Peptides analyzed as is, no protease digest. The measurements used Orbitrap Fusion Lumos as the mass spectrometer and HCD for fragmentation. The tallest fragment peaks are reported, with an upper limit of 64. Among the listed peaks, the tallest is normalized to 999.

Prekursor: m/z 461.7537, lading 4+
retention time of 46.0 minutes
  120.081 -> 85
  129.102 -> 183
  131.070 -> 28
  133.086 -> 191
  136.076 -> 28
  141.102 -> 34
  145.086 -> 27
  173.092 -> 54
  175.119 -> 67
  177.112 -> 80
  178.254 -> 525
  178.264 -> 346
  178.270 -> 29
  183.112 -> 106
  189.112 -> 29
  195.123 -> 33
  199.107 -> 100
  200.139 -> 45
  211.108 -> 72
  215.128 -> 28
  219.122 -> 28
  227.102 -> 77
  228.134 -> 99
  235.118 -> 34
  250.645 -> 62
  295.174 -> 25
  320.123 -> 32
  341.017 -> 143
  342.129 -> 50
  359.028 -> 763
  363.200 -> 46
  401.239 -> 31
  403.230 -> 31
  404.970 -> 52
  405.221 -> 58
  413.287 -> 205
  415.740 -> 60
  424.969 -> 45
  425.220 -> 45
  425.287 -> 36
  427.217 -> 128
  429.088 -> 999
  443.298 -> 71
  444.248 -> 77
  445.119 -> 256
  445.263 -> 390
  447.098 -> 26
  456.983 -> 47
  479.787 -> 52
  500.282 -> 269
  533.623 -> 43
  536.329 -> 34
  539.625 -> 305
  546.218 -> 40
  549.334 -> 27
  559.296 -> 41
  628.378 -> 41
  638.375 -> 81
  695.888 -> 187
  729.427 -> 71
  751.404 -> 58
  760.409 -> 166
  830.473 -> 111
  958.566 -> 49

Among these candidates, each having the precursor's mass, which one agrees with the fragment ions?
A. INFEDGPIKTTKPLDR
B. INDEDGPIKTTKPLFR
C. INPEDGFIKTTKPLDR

Answer C: INPEDGFIKTTKPLDR. Matched b and y ions: 13 for A, 3 for B and 16 for C.

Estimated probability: 0.99
Matched peaks:
imm(F) 120.081
y1 175.119
a2 200.139
b2-NH3 211.108
b2 228.134
y4^2+ 250.645
int(DGF) 320.123
int(PED) 342.129
y3 403.230
y14^4+ 404.970
y14^4+ M+1 405.221
y7^2+ 415.740
y8^2+ 479.787
y4 500.282
y9^2+ 536.329
y14^3+ 539.625
int(PEDGF) 546.218
y5 628.378
y11^2+ 638.375
y12^2+ 695.888
y6 729.427
y13-H2O^2+ 751.404
y13^2+ 760.409
y7 830.473
y8 958.566